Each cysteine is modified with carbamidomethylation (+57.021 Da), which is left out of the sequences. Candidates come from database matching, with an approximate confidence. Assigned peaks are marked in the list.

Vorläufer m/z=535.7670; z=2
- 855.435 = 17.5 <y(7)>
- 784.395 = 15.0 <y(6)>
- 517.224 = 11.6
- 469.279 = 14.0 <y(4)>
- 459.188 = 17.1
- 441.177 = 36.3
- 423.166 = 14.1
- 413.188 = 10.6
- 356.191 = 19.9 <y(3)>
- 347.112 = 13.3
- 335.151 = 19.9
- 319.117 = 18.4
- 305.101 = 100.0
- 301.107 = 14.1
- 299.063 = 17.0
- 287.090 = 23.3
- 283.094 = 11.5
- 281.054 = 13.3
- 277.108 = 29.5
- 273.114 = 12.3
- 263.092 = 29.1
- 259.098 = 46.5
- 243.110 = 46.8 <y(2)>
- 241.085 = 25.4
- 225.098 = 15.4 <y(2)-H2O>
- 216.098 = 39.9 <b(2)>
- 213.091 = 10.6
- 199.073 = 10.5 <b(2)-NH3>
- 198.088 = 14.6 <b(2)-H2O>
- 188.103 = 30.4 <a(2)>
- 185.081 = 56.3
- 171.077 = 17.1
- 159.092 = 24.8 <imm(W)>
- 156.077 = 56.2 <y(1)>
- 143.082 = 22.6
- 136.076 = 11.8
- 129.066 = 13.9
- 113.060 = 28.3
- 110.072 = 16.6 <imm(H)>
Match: NTAEWLLSH [very high]
Modified residues: none | Calculated monoisotopic mass: 1069.5193 Da | Precursor error: +0.2 ppm | Intensity explained: 34% | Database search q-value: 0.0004 | Measured neutral mass: 1069.519 Da

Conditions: Sample organism: Homo sapiens. Conditions of this sample: material: laser-microdissected kidney biopsy tissue (FFPE); clinical group: idiopathic nephrotic syndrome. The sample was digested using trypsin. Fragmentation: HCD; instrument: Orbitrap Exploris 480.